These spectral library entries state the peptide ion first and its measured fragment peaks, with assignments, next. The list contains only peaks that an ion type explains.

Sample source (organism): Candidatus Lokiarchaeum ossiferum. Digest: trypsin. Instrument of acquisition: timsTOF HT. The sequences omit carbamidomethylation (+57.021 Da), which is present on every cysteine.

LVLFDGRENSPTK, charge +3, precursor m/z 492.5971
345.207	2	y3
444.728	4	y8^2
502.245	4	y9^2
546.293	1	y5
575.779	24	y10^2
623.313	6	y11-H2O^2
632.319	100	y11^2
681.853	13	y12^2
814.396	1	y7-NH3
1003.486	2	y9
Est. probability: 99%

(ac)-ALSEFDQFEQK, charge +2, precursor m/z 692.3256
257.162	17	y2-H2O
296.163	8	b3-H2O
386.206	18	y3-H2O
404.220	20	y3
425.198	30	b4-H2O
443.220	19	b4
462.221	21	y7-H2O^2
527.228	12	y8-NH3^2
551.277	13	y4
579.255	18	y9^2
679.345	13	y5
683.817	13	parent-NH3^2
794.365	37	y6
941.435	100	y7
1053.462	9	y8-NH3
1070.481	60	y8
1140.502	14	y9-NH3
1157.511	73	y9
Est. probability: 99%